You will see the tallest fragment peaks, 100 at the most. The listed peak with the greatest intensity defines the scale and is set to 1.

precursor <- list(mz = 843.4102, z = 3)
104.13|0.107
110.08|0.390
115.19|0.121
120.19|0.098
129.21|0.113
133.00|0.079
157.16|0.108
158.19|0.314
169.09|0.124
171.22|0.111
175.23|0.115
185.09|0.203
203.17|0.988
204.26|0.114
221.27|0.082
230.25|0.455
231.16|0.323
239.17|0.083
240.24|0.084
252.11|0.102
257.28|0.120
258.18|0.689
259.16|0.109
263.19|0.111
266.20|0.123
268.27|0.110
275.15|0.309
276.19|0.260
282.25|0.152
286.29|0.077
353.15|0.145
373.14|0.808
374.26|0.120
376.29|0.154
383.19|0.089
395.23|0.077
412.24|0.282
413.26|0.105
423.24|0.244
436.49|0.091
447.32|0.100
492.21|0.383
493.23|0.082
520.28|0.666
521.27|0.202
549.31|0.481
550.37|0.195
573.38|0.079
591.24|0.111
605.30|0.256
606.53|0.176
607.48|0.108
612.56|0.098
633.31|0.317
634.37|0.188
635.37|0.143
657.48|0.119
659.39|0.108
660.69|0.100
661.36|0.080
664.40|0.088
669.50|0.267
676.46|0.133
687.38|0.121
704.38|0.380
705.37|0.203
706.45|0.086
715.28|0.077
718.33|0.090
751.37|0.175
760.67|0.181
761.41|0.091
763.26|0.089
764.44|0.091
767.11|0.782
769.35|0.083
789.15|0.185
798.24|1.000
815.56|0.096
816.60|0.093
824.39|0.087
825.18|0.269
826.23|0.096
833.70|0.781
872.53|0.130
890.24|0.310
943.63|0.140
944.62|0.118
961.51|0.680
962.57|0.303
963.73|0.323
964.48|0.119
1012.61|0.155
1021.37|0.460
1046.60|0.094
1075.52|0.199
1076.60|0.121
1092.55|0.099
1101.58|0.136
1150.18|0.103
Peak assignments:
  275.15 y2 +QK
  412.24 y3 +H
  549.31 y4 +H
  664.40 y5 +D
  751.37 y6 +S
  961.51 y8 +PL
  1075.52 y9 +N
  657.48 y11^2+ +TH
  798.24 y14^2+ +PAI
  833.70 y15^2+ +A
  890.24 y16^2+ +I
  963.73 y17^2+ +F
  1021.37 y18^2+ +D
  767.11 y20^3+ +PC[+57.0215]
  258.18 y2-17
  395.23 y3-17
  203.17 a2
  110.08 imm(H)
  120.19 imm(F)
  413.26 y3 M+1
  550.37 y4 M+1
  962.57 y8 M+1
  1076.60 y9 M+1
Putative peptide: MVPC[+57.0215]DFIAPAITHNPLSDHHQK - almost certain, 99%
Elemental formula: C111H170N32O32S2
Precursor error: -0.5 ppm
Bonds covered: 14 of 21
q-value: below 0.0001
Precursor neutral mass: 2527.209 Da

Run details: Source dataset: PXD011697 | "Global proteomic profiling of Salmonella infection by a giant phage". Taxonomy: Salmonella phage SPN3US. Conditions of this sample: material: cells; medium: M9CA medium with glucose. Peptides were produced with trypsin as the protease. For these measurements the instrument was Orbitrap Fusion Lumos. Expect fragment mass errors of up to 0.5 m/z.